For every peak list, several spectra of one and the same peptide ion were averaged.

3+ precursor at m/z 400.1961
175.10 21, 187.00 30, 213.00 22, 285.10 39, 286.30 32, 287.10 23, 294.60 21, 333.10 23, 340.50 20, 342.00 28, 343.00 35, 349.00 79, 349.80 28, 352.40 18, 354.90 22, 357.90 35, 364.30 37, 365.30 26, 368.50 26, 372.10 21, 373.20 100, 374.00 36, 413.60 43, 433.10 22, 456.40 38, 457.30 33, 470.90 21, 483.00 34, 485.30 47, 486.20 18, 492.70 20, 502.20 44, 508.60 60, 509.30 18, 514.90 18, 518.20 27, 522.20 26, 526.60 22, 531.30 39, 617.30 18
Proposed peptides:
- FHISPDEPEK - 0.99
PTMs: none
Calculated monoisotopic mass: 1197.5666 Da
Intensity explained: 29%
Backbone bonds with an ion: 5 of 9
Protein match: 5'-3' exoribonuclease 2 (dhp1, P40848)
Residues: 600-609
Protein's organism: Schizosaccharomyces pombe
Fragment assignments: 285.10: b2 | 357.90: y6^2 | 373.20: y3 | 413.60: b7^2 | 485.30: b4 | 486.20: b4 isotope | 502.20: y4 | 526.60: y9^2 or b9^2 | 617.30: y5

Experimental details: Origin (species): Schizosaccharomyces pombe. How were the ions fragmented? By CID. Fragments were measured at unit resolution, so match them within 0.5 m/z.